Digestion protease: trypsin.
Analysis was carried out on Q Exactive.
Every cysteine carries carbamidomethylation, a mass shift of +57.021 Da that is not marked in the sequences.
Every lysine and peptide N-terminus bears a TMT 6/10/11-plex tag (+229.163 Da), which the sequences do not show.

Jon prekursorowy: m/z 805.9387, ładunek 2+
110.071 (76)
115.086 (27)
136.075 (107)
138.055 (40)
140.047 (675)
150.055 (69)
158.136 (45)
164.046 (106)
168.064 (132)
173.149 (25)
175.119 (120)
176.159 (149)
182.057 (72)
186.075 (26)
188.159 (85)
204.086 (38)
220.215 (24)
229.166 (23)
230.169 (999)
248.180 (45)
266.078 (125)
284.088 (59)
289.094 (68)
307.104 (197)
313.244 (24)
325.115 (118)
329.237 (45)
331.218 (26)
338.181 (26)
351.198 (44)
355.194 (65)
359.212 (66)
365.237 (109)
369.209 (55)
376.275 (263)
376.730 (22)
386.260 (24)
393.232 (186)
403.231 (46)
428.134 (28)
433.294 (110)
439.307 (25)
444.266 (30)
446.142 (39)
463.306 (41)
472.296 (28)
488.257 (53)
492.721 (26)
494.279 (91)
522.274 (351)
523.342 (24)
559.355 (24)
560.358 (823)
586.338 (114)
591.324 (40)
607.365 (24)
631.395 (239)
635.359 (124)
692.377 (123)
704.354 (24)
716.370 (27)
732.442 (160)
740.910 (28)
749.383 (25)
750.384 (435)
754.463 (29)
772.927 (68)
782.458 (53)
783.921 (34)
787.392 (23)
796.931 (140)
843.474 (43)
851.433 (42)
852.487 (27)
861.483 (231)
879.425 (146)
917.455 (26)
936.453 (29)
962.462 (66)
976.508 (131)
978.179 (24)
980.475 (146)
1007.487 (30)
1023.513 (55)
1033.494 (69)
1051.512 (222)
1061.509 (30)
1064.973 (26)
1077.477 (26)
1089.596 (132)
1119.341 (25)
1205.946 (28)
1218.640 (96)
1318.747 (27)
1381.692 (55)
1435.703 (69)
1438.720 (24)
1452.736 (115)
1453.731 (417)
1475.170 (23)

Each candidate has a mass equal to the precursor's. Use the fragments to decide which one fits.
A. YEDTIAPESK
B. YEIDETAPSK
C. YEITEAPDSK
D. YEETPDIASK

B

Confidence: almost certain, 99%
Peak identities:
ion	m/z
y1+ +K	376.275
y2+ +S	463.306
y3+ +P	560.358
y4+ +A	631.395
y5+ +T	732.442
y6+ +E	861.483
y7+ +D	976.508
y8+ +I	1089.596
y9+ +E	1218.640
b1+ +Y	393.232
b2+ +E	522.274
b3+ +I	635.359
b4+ +D	750.384
b5+ +E	879.425
b6+ +T	980.475
b7+ +A	1051.512
y6-H2O+	843.474
b6-H2O+	962.462
b7-H2O+	1033.494
a1+	365.237
a2+	494.279
a3+	607.365
a5+	851.433
a7+	1023.513
precursor-H2O++	796.931
imm Y	136.075
intact tag	230.169